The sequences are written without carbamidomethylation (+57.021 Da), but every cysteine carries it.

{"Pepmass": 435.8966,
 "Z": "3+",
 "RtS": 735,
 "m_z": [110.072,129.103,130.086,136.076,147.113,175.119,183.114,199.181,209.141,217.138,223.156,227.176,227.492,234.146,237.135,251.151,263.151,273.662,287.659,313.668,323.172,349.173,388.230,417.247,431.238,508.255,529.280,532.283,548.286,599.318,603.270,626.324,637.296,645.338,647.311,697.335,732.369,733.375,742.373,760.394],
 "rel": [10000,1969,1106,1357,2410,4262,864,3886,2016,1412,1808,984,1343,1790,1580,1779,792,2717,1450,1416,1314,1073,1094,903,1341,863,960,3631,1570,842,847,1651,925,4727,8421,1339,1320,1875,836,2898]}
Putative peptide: HVISHSPMLER
Confidence in the match: confident, 99%
Elemental formula: C56H92N18O16S
Monoisotopic mass: 1304.6659 Da
Mass error: +1.6 ppm
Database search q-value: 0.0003
Observed mass: 1304.668 Da
Residues whose order the peaks leave open: H1-V2, I3-H5, L9-E10
Peak labels: 175.119 = y1, 417.247 = y3, 548.286 = y4, 645.338 = y5, 323.172 = y5^2, 732.369 = y6, 237.135 = b2, 287.659 = b5^2, 209.141 = a2, 110.072 = imm H

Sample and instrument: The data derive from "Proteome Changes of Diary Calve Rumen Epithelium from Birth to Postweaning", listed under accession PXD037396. Source organism: Bos taurus. Recorded for this sample: strain: Holstein; material: rumen epithelium. The digest was prepared with trypsin. The spectra come from Q Exactive HF, and fragmentation was by HCD.